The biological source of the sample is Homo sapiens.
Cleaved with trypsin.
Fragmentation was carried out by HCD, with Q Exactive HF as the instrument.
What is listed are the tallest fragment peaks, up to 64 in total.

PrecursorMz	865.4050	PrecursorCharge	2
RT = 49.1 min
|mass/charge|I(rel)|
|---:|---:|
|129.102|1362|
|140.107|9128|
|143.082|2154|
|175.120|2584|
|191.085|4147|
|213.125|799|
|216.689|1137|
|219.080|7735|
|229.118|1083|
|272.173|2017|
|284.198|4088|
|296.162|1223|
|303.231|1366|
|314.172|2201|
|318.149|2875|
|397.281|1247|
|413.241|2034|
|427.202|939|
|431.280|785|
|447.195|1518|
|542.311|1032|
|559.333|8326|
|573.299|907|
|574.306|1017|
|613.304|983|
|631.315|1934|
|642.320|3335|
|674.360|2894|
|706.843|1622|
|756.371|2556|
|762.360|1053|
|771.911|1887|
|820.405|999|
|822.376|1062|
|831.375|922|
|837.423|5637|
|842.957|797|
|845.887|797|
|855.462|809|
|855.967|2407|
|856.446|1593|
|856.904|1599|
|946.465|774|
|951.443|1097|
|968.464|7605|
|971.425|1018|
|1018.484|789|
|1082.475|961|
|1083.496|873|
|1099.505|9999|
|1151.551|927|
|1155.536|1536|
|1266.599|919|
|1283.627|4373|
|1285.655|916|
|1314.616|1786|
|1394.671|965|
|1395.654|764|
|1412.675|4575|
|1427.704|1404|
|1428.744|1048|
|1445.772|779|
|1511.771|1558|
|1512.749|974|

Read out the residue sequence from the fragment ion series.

Neutral mass 1728.795 Da (precursor m/z 865.4050, 2+).

y series (read from the C-terminus; start 19.018, water plus a proton):
y? 431.280: +412.262 = unidentified residues
y? 559.333: +128.053 = Q
y? 674.360: +115.027 = D
y? 837.423: +163.063 = Y
y? 968.464: +131.041 = M
y? 1099.505: +131.041 = M
y? 1283.627: +184.122 = a gap that could be A + L/I
y? 1412.675: +129.048 = E
From: last y ion; to: whole peptide (MH+); difference: 317.13 = a gap that could be M + W

b ions read from the N-terminal end; the starting point is a proton (1.007):
b2 219.080: +218.073 = a gap that could be A + M(+15.99), or M + S
b3 318.149: +99.069 = V
b4 447.195: +129.046 = E
b? 631.315: +184.120 = a gap that could be A + L/I
b? 762.360: +131.045 = M

The steps fix [218.073 Da]VE[184.120 Da]MMYDQ[412.262 Da], where a mass stands for residues that they leave open.

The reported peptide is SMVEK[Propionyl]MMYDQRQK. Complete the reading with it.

- SM: calculated 218.073, observed 218.073
- K[Propionyl]: calculated 184.121, observed 184.120
- RQK: calculated 412.255, observed 412.262
The whole peptide comes to 1728.800 Da, against 1728.795 measured.

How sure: high
Marked peaks: [(129.102, "y1-18"), (191.085, "a2"), (219.080, "b2"), (229.118, "internal VE"), (296.162, "internal EK[Propionyl]-18"), (314.172, "internal EK[Propionyl]"), (318.149, "b3"), (413.241, "internal VEK[Propionyl]"), (431.280, "y3"), (447.195, "b4"), (542.311, "y4-17"), (559.333, "y4"), (613.304, "b5-18"), (631.315, "b5"), (642.320, "y9^2+"), (674.360, "y5"), (706.843, "y10^2+"), (756.371, "y11^2+"), (762.360, "b6"), (820.405, "y6-17"), (837.423, "y6"), (856.904, "prec-17^2+"), (951.443, "y7-17"), (968.464, "y7"), (1082.475, "y8-17"), (1099.505, "y8"), (1266.599, "y9-17"), (1283.627, "y9"), (1394.671, "y10-18"), (1395.654, "y10-17"), (1412.675, "y10")]